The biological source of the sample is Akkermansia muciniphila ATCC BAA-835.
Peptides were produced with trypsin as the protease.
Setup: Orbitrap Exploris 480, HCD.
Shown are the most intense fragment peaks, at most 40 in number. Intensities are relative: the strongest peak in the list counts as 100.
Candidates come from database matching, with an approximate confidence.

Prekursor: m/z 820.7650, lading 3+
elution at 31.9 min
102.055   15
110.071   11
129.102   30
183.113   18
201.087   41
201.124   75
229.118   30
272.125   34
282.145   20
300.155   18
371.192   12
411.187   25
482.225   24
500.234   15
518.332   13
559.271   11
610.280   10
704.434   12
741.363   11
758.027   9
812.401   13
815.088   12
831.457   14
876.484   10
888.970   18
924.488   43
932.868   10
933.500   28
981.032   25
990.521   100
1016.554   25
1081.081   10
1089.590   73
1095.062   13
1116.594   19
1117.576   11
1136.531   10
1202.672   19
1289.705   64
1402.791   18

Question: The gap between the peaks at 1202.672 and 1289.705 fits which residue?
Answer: The peaks are 87.033 apart, matching serine (S) with residue mass 87.032.

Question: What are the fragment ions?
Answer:
| m/z | ion |
|---|---|
| 518.332 | y(5) |
| 704.434 | y(7) |
| 876.484 | y(9) |
| 933.500 | y(10) |
| 990.521 | y(11) |
| 1089.590 | y(12) |
| 1202.672 | y(13) |
| 1289.705 | y(14) |
| 1402.791 | y(15) |
| 831.457 | y(18)^2 |
| 888.970 | y(19)^2 |
| 924.488 | y(20)^2 |
| 981.032 | y(21)^2 |
| 1016.554 | y(22)^2 |
| 1081.081 | y(23)^2 |
| 1116.594 | y(24)^2 |
| 229.118 | b(2) |
| 300.155 | b(3) |
| 500.234 | b(5) |
| 129.102 | y(1)-H2O |
| 282.145 | b(3)-H2O |
| 411.187 | b(4)-H2O |
| 482.225 | b(5)-H2O |
| 102.055 | a(1) |
| 201.124 | a(2) |
| 815.088 | precursor-NH3^3 |
| 201.087 | int. AE |
| 272.125 | int. AEA |
| 371.192 | int. VAEA |

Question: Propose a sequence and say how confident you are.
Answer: EVAEALADSTAISIVGGGDSVTAAKK
Confidence in the match: high, 99%

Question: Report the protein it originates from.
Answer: Phosphoglycerate kinase (pgk, B2UKW8), residues 338 to 363.

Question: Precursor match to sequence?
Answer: Since the calculated m/z is 820.7658, the error works out to -1.0 ppm.

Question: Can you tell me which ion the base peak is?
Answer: What appears at m/z 990.521 is y(11), namely the last 11 residues (GGGDSVTAAKK), charge 1+.

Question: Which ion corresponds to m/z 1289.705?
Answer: m/z 1289.705, ion y(14), the last 14 residues (SIVGGGDSVTAAKK), charge 1+.